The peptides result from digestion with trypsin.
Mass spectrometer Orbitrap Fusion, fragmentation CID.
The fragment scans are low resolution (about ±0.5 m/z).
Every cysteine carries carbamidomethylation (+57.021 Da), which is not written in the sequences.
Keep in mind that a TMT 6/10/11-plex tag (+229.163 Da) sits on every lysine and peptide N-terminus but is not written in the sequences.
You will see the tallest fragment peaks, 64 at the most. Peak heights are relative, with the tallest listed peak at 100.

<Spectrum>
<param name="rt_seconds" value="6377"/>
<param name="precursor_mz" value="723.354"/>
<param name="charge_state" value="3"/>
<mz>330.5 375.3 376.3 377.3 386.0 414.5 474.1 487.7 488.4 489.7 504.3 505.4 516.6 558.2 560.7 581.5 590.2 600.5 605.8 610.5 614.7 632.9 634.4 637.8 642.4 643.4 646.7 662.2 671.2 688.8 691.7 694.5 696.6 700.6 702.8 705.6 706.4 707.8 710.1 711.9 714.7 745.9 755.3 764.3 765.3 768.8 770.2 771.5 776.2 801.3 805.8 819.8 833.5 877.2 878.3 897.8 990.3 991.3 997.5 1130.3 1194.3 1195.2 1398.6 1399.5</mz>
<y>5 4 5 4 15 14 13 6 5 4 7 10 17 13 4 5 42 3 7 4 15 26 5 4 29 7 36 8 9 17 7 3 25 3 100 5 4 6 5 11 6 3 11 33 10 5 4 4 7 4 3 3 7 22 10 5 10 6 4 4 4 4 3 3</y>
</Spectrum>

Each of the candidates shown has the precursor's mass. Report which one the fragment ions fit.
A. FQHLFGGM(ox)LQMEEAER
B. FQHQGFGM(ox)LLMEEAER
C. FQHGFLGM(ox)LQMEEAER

FQHQGFGM(ox)LLMEEAER, labeled B. Counting the matched b and y ions gives 13 for A, 23 for B and 13 for C.

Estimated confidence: 99%
Annotated peaks:
* 375.3 = y3+
* 386.0 = b4++
* 414.5 = b5++
* 504.3 = y4+
* 505.4 = b2+
* 516.6 = b7++
* 590.2 = b8++
* 632.9 = y5+
* 642.4 = b3+
* 643.4 = b3+ isotope
* 646.7 = b9++
* 671.2 = y11++
* 702.8 = b10++
* 755.3 = y13-NH3++ or y13-H2O++
* 764.3 = y6+
* 765.3 = y6+ isotope
* 770.2 = b4+
* 877.2 = y7+
* 878.3 = y7+ isotope
* 990.3 = y8+
* 991.3 = y8+ isotope
* 997.5 = b15++
* 1398.6 = y12+
* 1399.5 = y12+ isotope